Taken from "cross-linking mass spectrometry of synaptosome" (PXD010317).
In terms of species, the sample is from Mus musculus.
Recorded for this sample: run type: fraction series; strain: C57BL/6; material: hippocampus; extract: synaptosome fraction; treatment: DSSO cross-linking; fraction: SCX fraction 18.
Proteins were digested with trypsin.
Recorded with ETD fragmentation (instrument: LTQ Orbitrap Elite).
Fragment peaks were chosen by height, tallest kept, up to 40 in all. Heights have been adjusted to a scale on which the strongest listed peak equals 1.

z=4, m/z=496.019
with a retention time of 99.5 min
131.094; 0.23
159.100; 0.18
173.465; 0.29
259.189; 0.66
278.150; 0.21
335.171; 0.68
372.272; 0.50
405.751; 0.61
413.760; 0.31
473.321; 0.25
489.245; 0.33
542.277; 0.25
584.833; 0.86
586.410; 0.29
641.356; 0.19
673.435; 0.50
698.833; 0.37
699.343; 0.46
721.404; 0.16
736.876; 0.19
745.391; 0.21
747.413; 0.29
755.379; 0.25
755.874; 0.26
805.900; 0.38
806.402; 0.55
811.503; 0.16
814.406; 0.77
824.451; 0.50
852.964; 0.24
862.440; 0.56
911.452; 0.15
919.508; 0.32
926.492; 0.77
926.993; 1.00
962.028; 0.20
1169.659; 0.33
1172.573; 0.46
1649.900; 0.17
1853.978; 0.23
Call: YPGGPLPDFPNHSLTLKK (prob. 0.99)
Formula: C93H141N23O25
Monoisotopic mass: 1980.0469 Da
Share of listed intensity explained: 78%
Backbone bonds with an ion: 11 of 17
From protein: Adhesion G protein-coupled receptor B1 (Adgrb1, Q3UHD1)
Neutral mass: 1980.047 Da
Peak assignments: 131.094 = z(1), 259.189 = z(2), 372.272 = z(3), 473.321 = z(4), 586.410 = z(5), 673.435 = z(6), 405.751 = z(7)^2+, 584.833 = z(10)^2+, 747.413 = z(13)^2+, 824.451 = z(15)^2+, 852.964 = z(16)^2+, 278.150 = c(2), 335.171 = c(3), 489.245 = c(5), 814.406 = c(8), 1172.573 = c(11), 698.833 = c(13)^2+, 755.379 = c(14)^2+, 805.900 = c(15)^2+, 862.440 = c(16)^2+, 926.492 = c(17)^2+, 811.503 = z(7)+H, 1169.659 = z(10)+H, 755.874 = c(14)^2+ 13C, 806.402 = c(15)^2+ 13C, 926.993 = c(17)^2+ 13C